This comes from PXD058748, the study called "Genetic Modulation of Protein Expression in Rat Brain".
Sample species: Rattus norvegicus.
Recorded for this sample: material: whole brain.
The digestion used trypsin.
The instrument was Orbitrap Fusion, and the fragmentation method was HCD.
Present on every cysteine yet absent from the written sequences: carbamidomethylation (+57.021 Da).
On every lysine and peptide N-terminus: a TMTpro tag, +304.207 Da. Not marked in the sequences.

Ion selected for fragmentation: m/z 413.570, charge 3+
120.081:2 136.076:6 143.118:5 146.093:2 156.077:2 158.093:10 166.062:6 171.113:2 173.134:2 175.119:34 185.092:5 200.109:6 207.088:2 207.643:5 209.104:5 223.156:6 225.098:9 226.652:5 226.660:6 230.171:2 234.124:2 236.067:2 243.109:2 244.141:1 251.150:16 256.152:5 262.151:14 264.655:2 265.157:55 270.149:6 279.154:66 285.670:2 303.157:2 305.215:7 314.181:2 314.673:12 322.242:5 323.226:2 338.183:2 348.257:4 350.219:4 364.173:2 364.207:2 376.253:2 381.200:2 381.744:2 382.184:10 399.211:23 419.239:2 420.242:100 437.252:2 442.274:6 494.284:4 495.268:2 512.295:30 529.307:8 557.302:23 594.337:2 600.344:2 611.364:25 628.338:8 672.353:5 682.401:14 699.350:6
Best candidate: DHAVLHSR [very strong, 99%]
Modified residues: only the fixed ones
Formula: C47[13C]7H88N16[15N]2O15
Theoretical neutral mass: 1237.6852 Da
Explained intensity: 75%
Source protein: ADP-dependent glucokinase (Adpgk, G3V784)
Organism: Rattus norvegicus
Neutral mass: 1237.688 Da
Residues the ladder does not order: none
Fragment annotation: 175.119 -> y1 +R | 262.151 -> y2 +S | 399.211 -> y3 +H | 200.109 -> y3(2+) | 512.295 -> y4 +L | 611.364 -> y5 +V | 682.401 -> y6 +A | 420.242 -> b1 +D | 557.302 -> b2 +H | 279.154 -> b2(2+) | 628.338 -> b3 +A | 314.673 -> b3(2+) | 364.207 -> b4(2+) +V | 158.093 -> y1-NH3 | 244.141 -> y2-H2O | 381.200 -> y3-H2O | 382.184 -> y3-NH3 | 494.284 -> y4-H2O | 495.268 -> y4-NH3 | 594.337 -> y5-NH3 | 270.149 -> b2-H2O(2+) | 529.307 -> a2 | 600.344 -> a3 | 143.118 -> AV-CO internal | 171.113 -> AV internal | 207.088 -> HS-H2O internal | 209.104 -> HA internal | 223.156 -> LH-CO internal | 225.098 -> HS internal | 251.150 -> LH internal | 338.183 -> LHS internal | 350.219 -> VLH internal | 437.252 -> VLHS internal | 305.215 -> tag ion